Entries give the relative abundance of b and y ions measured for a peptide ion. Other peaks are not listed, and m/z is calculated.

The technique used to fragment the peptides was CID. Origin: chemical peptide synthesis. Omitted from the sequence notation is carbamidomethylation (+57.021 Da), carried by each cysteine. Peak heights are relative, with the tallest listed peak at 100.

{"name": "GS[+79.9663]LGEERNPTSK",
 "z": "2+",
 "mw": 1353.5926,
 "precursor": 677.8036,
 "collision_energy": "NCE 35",
 "ions": {"234.145": [3, "y2+"], "335.193": [2, "y3+"], "416.220": [4, "y7++"], "432.245": [17, "y4+"], "462.185": [1, "b8++"], "480.741": [3, "y8++"], "509.252": [16, "y9++"], "524.175": [3, "b5+"], "546.288": [10, "y5+"], "565.794": [100, "y10++"], "649.293": [4, "y11++"], "702.389": [17, "y6+"], "809.319": [4, "b7+"], "831.432": [19, "y7+"], "923.362": [12, "b8+"], "1017.496": [2, "y9+"], "1121.462": [3, "b10+"], "1208.494": [1, "b11+"]}}

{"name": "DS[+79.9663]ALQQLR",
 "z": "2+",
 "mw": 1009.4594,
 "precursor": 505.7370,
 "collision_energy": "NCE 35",
 "ions": {"175.119": [19, "y1+"], "272.664": [2, "y4++"], "283.033": [5, "b2+"], "288.203": [32, "y2+"], "354.070": [10, "b3+"], "364.724": [3, "y6++"], "416.262": [63, "y3+"], "448.223": [32, "y7++"], "467.154": [40, "b4+"], "544.320": [100, "y4+"], "595.212": [14, "b5+"], "657.404": [22, "y5+"], "723.271": [10, "b6+"], "728.441": [9, "y6+"], "836.355": [9, "b7+"]}}

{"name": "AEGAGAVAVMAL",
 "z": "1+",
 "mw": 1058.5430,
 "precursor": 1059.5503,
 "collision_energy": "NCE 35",
 "ions": {"504.285": [1, "y5+"], "556.273": [10, "b7+"], "603.353": [1, "y6+"], "627.310": [18, "b8+"], "674.391": [3, "y7+"], "726.378": [53, "b9+"], "731.412": [1, "y8+"], "857.419": [66, "b10+"], "859.471": [5, "y10+"], "928.456": [100, "b11+"], "988.513": [2, "y11+"]}}

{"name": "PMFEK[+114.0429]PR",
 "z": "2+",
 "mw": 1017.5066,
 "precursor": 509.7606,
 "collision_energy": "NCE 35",
 "ions": {"175.119": [4, "y1+"], "229.101": [23, "b2+"], "272.172": [17, "y2+"], "374.178": [1, "b5++"], "376.169": [8, "b3+"], "395.714": [8, "y5++"], "461.234": [8, "y6++"], "514.310": [5, "y3+"], "643.352": [25, "y4+"], "747.349": [12, "b5+"], "790.421": [100, "y5+"], "844.402": [2, "b6+"], "921.461": [12, "y6+"]}}

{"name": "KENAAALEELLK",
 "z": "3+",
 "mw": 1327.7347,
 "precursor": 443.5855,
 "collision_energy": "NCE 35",
 "ions": {"130.602": [5, "y2++"], "147.113": [18, "y1+"], "186.598": [3, "b3++"], "187.144": [4, "y3++"], "222.116": [1, "b4++"], "251.665": [4, "y4++"], "258.145": [5, "b2+"], "260.197": [23, "y2+"], "293.153": [19, "b6++"], "316.187": [18, "y5++"], "349.695": [48, "b7++"], "372.188": [16, "b3+"], "373.281": [100, "y3+"], "408.247": [38, "y7++"], "414.217": [42, "b8++"], "478.738": [6, "b9++"], "479.284": [9, "y9++"], "502.324": [69, "y4+"], "514.262": [35, "b5+"], "535.280": [37, "b10++"], "536.306": [9, "y10++"], "585.299": [94, "b6+"], "591.822": [30, "b11++"], "600.827": [16, "y11++"], "631.366": [99, "y5+"], "698.383": [16, "b7+"], "744.450": [25, "y6+"], "815.487": [6, "y7+"], "827.426": [3, "b8+"], "956.468": [2, "b9+"], "957.562": [1, "y9+"], "1069.552": [2, "b10+"]}}

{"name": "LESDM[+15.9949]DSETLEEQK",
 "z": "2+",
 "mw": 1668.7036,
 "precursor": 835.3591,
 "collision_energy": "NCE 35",
 "ions": {"243.134": [4, "b2+"], "275.171": [8, "y2+"], "330.166": [4, "b3+"], "404.214": [26, "y3+"], "445.193": [8, "b4+"], "533.257": [70, "y4+"], "592.228": [7, "b5+"], "613.266": [14, "y10++"], "646.341": [45, "y5+"], "670.780": [5, "y11++"], "707.255": [23, "b6+"], "714.296": [100, "y12++"], "747.388": [70, "y6+"], "778.817": [9, "y13++"], "794.287": [23, "b7+"], "876.431": [29, "y7+"], "923.330": [18, "b8+"], "963.463": [55, "y8+"], "1024.378": [19, "b9+"], "1078.490": [46, "y9+"], "1137.462": [24, "b10+"], "1225.525": [30, "y10+"], "1266.504": [24, "b11+"], "1340.552": [18, "y11+"], "1395.547": [13, "b12+"], "1427.584": [60, "y12+"], "1523.605": [10, "b13+"]}}

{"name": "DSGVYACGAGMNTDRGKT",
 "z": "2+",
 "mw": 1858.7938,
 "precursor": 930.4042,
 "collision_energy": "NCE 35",
 "ions": {"359.156": [4, "b4+"], "461.283": [20, "y4+"], "522.219": [5, "b5+"], "554.264": [1, "y11++"], "576.310": [5, "y5+"], "593.257": [6, "b6+"], "634.280": [5, "y12++"], "669.798": [10, "y13++"], "677.358": [6, "y6+"], "751.330": [34, "y14++"], "753.287": [5, "b7+"], "791.401": [12, "y7+"], "800.864": [6, "y15++"], "806.828": [2, "b16++"], "810.309": [3, "b8+"], "829.375": [16, "y16++"], "870.875": [9, "b17++"], "872.891": [100, "y17++"], "881.346": [9, "b9+"], "922.441": [11, "y8+"], "979.463": [31, "y9+"], "1050.500": [9, "y10+"], "1069.408": [5, "b11+"], "1107.521": [34, "y11+"], "1183.451": [2, "b12+"], "1267.552": [32, "y12+"], "1284.498": [3, "b13+"], "1338.589": [27, "y13+"], "1399.525": [5, "b14+"], "1501.652": [16, "y14+"], "1555.626": [4, "b15+"], "1612.648": [3, "b16+"]}}

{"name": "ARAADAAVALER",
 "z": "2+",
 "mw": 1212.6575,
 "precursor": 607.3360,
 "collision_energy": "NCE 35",
 "ions": {"175.119": [3, "y1+"], "228.146": [5, "b2+"], "299.183": [3, "b3+"], "304.162": [1, "y2+"], "314.164": [3, "b7++"], "363.698": [1, "b8++"], "370.220": [2, "b4+"], "417.246": [3, "y3+"], "455.759": [1, "b10++"], "458.248": [2, "y9++"], "485.247": [76, "b5+"], "488.283": [8, "y4+"], "520.280": [4, "b11++"], "556.284": [8, "b6+"], "571.817": [8, "y11++"], "587.351": [10, "y5+"], "627.321": [9, "b7+"], "658.388": [9, "y6+"], "726.389": [12, "b8+"], "729.425": [100, "y7+"], "797.426": [16, "b9+"], "844.452": [10, "y8+"], "910.510": [8, "b10+"], "915.489": [11, "y9+"], "986.527": [26, "y10+"], "1039.553": [25, "b11+"]}}

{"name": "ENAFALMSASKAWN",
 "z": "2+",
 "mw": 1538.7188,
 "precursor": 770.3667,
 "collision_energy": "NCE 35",
 "ions": {"319.140": [10, "y2+"], "518.272": [9, "y4+"], "575.782": [3, "b11++"], "605.304": [15, "y5+"], "611.300": [15, "b12++"], "613.305": [3, "y11++"], "646.320": [14, "b6+"], "648.824": [4, "y12++"], "676.341": [13, "y6+"], "704.340": [100, "b13++"], "705.845": [4, "y13++"], "763.373": [5, "y7+"], "777.360": [2, "b7+"], "864.392": [3, "b8+"], "894.414": [16, "y8+"], "935.429": [6, "b9+"], "1007.498": [8, "y9+"], "1022.461": [5, "b10+"], "1078.535": [6, "y10+"], "1150.556": [9, "b11+"], "1221.593": [54, "b12+"], "1407.673": [10, "b13+"]}}

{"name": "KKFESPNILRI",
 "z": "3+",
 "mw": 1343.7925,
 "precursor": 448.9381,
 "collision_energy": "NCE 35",
 "ions": {"129.102": [5, "b2++"], "132.102": [8, "y1+"], "201.147": [6, "y3++"], "202.636": [3, "b3++"], "257.197": [7, "b2+"], "288.203": [15, "y2+"], "310.674": [8, "b5++"], "314.711": [3, "y5++"], "359.200": [11, "b6++"], "363.237": [69, "y6++"], "401.287": [100, "y3+"], "404.266": [6, "b3+"], "406.753": [32, "y7++"], "416.222": [20, "b7++"], "471.274": [3, "y8++"], "472.764": [18, "b8++"], "514.371": [53, "y4+"], "529.306": [6, "b9++"], "533.308": [8, "b4+"], "544.809": [16, "y9++"], "607.356": [90, "b10++"], "608.856": [53, "y10++"], "620.340": [18, "b5+"], "628.414": [18, "y5+"], "717.393": [3, "b6+"], "725.467": [6, "y6+"], "812.499": [2, "y7+"], "831.436": [3, "b7+"]}}

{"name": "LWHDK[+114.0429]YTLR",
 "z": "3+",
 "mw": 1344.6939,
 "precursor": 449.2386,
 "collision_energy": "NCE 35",
 "ions": {"175.119": [3, "y1+"], "276.632": [3, "b4++"], "288.203": [7, "y2+"], "300.171": [10, "b2+"], "389.251": [31, "y3+"], "397.701": [45, "b5++"], "437.230": [21, "b3+"], "455.243": [1, "y6++"], "479.233": [19, "b6++"], "523.773": [48, "y7++"], "529.756": [7, "b7++"], "552.314": [52, "y4+"], "586.298": [3, "b8++"], "616.812": [100, "y8++"], "794.452": [3, "y5+"], "909.479": [2, "y6+"]}}